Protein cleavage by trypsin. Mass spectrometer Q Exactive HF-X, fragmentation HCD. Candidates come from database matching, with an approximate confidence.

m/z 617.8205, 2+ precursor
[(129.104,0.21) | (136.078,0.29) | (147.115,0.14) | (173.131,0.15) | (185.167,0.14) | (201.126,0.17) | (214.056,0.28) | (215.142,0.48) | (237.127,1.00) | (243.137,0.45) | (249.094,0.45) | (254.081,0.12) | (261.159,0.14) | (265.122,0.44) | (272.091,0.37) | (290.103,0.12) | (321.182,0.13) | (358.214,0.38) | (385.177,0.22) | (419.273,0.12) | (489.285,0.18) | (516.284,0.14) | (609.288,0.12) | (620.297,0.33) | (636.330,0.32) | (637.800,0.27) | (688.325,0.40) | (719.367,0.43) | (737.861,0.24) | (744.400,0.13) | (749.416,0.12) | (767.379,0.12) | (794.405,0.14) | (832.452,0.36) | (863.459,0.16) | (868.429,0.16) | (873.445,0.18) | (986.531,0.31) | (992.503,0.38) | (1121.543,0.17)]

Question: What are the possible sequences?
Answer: IEENLSDLSSK
Probability correct: 99%
Competing matches: -

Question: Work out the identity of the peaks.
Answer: 129.10 is y1-18, 147.12 is y1, 215.14 is a2, 243.14 is b2, 321.18 is y3, 636.33 is y6, 749.42 is y7, 863.46 is y8, 992.50 is y9, 1121.54 is y10
Likely co-fragmented peptide: TM(ox)IELDGTPNK (2+), giving 249.09 is b2, 261.16 is y2, 358.21 is y3, 516.28 is y5, 744.40 is y7, 873.45 is y8, 986.53 is y9